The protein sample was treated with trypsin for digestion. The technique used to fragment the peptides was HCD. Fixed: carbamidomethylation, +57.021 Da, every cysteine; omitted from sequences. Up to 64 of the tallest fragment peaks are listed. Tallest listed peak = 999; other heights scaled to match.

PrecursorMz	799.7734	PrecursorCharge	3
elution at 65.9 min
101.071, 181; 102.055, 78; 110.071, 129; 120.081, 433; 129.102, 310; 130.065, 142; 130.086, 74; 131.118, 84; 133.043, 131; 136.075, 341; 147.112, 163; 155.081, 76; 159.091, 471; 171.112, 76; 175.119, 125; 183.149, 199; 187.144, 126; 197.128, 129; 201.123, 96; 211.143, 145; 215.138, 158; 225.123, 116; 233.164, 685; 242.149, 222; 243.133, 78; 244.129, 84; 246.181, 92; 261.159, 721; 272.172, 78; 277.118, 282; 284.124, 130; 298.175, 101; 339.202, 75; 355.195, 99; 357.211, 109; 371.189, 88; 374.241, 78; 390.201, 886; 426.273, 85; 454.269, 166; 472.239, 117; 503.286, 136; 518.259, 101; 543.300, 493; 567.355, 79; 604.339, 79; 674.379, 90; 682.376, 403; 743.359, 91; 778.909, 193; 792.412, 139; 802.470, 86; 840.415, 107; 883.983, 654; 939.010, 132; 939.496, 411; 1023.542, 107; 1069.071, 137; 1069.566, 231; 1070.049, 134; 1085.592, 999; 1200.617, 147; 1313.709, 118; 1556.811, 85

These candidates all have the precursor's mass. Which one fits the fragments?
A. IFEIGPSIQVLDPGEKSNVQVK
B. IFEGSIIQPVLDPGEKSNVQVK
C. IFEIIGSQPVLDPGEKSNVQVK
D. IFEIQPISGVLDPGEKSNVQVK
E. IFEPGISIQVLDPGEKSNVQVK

Select D (IFEIQPISGVLDPGEKSNVQVK).

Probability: 99%
Ion assignments:
101.071: imm(Q)
102.055: imm(E)
120.081: imm(F)
129.102: y1-H2O
130.086: y1-NH3
147.112: y1
155.081: internal-PG
183.149: internal-PI-CO
201.123: internal-IS
211.143: internal-PI
215.138: internal-EI-CO
225.123: internal-EI-H2O
233.164: a2
242.149: internal-IQ
243.133: internal-EI
244.129: internal-SGV
246.181: y2
261.159: b2
277.118: internal-FE
284.124: internal-PGE
298.175: internal-PIS
339.202: internal-IQP
355.195: internal-PISG
357.211: y3-NH3
371.189: internal-EIQ
374.241: y3
390.201: b3
503.286: b4
518.259: internal-FEIQ
543.300: y10^2
674.379: y6
778.909: y15^2
802.470: y7
883.983: y17^2
939.010: y18-H2O^2
939.496: y18-NH3^2
1069.071: y20^2
1069.566: y20^2 isotope
1085.592: y10
1200.617: y11
1313.709: y12
1556.811: y15